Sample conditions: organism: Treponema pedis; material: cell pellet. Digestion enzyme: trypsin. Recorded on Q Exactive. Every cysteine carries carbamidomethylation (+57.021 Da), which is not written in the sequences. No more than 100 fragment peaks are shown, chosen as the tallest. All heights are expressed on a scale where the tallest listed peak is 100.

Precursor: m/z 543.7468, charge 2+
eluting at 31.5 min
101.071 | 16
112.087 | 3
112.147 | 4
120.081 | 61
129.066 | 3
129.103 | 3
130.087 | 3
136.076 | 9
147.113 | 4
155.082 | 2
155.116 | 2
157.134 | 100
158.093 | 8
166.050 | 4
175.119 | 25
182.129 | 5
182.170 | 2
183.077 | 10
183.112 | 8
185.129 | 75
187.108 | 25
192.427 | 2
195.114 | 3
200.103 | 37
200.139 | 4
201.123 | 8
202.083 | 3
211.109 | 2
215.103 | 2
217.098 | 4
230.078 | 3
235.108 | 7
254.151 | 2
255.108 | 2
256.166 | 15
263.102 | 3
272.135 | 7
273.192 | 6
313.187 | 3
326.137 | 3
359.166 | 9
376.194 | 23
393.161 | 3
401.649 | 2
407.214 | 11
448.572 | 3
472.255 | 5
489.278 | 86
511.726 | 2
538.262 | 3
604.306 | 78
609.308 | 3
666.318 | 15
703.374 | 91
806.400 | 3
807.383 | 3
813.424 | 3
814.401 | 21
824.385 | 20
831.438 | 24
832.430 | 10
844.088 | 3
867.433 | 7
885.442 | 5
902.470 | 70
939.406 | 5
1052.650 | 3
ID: FDGTGAEFSR
Confidence: probable, 90%
Explained intensity: 15% | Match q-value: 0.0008 | Protein match: FeoA (TPE_0377, S5ZY12) | Residues: 18-27 | Observed mass: 1085.479 Da | Residues whose order the peaks leave open: G3-T4, E7-S9
What each peak is: imm F = 120.08, y1 = 175.12, y8 = 824.39, y6 = 666.32, y1-NH3 = 158.09, a2 = 235.11, y9 = 939.41, y5 = 609.31, imm R-NH3 = 112.09, b2 = 263.10, y4 = 538.26
Probably mixed in: ALAQVDISNR [z=2] - b2 = 185.13, b3 = 256.17, y3 = 376.19, y4 = 489.28, y5 = 604.31, y6 = 703.37, y8 = 902.47